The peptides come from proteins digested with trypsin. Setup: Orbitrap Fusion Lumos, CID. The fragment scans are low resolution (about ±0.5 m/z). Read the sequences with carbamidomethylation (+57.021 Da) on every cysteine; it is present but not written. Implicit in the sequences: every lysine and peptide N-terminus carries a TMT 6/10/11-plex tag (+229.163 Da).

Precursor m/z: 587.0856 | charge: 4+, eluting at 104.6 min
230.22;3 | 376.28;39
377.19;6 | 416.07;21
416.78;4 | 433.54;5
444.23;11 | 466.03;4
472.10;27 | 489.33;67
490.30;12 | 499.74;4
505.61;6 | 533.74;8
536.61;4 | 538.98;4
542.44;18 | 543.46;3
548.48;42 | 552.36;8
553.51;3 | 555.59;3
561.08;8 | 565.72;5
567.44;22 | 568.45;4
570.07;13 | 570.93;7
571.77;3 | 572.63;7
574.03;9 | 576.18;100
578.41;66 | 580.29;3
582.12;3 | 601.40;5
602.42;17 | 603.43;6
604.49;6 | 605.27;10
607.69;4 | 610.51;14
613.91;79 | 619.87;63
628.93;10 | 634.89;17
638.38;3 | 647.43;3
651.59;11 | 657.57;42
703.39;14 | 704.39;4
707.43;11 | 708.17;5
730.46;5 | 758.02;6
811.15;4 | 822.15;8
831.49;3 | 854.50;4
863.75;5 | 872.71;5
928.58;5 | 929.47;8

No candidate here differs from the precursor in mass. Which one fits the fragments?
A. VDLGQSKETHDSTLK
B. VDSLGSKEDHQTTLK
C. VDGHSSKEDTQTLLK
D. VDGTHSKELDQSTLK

Answer: C
Matches (b and y ions) = 11 for A, 11 for B, 24 for C and 11 for D.

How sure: firm
Ion assignments: {"y1": 376.28, "y1 isotope": 377.19, "b2": 444.23, "b9+++": 472.10, "y2": 489.33, "y2 isotope": 490.30, "b11+++": 548.48, "y11+++": 570.07, "y3": 602.42, "y3 isotope": 603.43, "b13+++": 619.87, "y13+++": 634.89, "b4": 638.38, "b14+++": 657.57, "y4": 703.39, "y4 isotope": 704.39, "b9++ or b5-H2O": 707.43, "b10++": 758.02, "y10++": 811.15, "b11++": 822.15, "y5": 831.49, "y11++": 854.50}